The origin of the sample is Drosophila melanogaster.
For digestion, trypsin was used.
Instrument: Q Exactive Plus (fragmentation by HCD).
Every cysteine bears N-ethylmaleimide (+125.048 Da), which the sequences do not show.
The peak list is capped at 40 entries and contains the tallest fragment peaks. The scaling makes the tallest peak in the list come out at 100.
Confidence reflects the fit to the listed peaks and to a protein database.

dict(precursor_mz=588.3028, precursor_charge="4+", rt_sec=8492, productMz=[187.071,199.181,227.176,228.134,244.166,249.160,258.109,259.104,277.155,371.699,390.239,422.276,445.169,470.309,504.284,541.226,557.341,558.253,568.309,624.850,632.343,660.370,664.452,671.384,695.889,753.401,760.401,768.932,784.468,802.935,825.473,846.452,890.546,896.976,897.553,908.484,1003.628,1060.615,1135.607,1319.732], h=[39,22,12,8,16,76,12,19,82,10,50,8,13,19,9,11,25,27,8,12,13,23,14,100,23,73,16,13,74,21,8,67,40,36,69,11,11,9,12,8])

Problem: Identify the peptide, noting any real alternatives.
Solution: DASGNITSVDAALNLENKDFKK [99%]

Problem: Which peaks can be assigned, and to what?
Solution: 187.07 b2, 258.11 DAA internal, 259.10 SGN internal, 422.28 y3, 445.17 b5, 541.23 b6-NH3, 558.25 b6, 568.31 y9++, 624.85 y10++, 660.37 y11++, 695.89 y12++, 753.40 y13++, 802.94 y14++, 846.45 y15++, 896.98 y16++, 908.48 y7, 1135.61 y9, 1319.73 y11
Another precursor seems to contribute: LYLINSPVVR (2+), giving 277.16 b2, 390.24 b3, 470.31 y4, 557.34 y5, 671.38 y6, 784.47 y7, 897.55 y8, 1060.62 y9